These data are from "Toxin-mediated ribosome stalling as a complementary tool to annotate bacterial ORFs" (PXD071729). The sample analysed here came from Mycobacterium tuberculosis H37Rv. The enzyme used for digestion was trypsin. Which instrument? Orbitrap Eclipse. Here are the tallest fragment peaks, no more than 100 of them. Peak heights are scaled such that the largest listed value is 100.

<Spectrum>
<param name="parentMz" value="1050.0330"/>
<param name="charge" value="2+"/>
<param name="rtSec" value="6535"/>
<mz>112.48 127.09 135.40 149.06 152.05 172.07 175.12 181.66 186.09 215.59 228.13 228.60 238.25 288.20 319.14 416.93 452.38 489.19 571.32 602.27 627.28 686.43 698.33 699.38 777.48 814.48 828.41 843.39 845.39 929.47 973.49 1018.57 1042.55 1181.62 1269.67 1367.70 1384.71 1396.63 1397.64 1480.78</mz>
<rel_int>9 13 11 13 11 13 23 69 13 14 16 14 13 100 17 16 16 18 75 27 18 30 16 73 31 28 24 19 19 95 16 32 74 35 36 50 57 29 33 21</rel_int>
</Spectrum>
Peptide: DTANSLLDNLITEGAPADLR
Confidence in the match: secure, 99%
Not ruled out: none
Formula: C88H147N25O34
Precursor error: -1.3 ppm
Explained intensity: 52%
Bonds covered: 11 of 19
Source protein: Mycocyclosin synthase (cyp121, P9WPP7)
Protein positions: 115-134
Order not fixed by the main ion series: D1-S5, N9-L10, G14-A15, P16-D18
Ion assignments:
* 175.12 = y1
* 288.20 = y2
* 571.32 = y5
* 699.38 = y7
* 828.41 = y8
* 929.47 = y9
* 1042.55 = y10
* 1269.67 = y12
* 1384.71 = y13
* 489.19 = b5
* 602.27 = b6
* 698.33 = b7-NH3
* 186.09 = internal-AN
* 228.13 = internal-NL